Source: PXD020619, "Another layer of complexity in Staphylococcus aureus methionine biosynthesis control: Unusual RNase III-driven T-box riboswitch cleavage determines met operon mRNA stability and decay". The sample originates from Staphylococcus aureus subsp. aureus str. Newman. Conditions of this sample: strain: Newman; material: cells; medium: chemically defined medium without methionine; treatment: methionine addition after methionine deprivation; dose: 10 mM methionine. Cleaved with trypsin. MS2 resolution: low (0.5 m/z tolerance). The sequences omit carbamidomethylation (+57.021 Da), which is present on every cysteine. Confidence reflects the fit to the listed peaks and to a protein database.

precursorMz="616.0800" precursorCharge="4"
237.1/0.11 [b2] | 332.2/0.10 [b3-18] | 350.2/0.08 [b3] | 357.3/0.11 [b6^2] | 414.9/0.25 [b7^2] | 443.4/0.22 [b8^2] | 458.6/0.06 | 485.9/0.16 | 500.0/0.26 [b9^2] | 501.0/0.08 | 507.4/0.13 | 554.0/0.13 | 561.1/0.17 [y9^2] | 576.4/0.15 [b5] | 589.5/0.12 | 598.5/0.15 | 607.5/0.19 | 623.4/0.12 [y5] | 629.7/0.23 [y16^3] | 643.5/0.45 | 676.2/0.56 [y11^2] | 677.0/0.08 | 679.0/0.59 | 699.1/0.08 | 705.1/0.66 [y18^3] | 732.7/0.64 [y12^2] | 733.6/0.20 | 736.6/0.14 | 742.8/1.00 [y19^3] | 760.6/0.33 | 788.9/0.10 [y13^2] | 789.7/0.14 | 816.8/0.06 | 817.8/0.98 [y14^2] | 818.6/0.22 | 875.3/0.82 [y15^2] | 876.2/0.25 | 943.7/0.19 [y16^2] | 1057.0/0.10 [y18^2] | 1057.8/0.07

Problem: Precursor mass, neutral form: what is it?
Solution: The neutral mass is 2460.291 Da, from (m/z − 1.00728) × 4.

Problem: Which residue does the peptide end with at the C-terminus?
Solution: Arginine [R].

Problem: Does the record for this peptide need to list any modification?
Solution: No reportable modification.

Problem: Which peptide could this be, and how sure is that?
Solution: HVIPEHDGLITEVLREPGFFR - almost certain, 99%

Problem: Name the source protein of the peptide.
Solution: Putative 5'(3')-deoxyribonucleotidase (SAV0725, P66840), residues 45 to 65.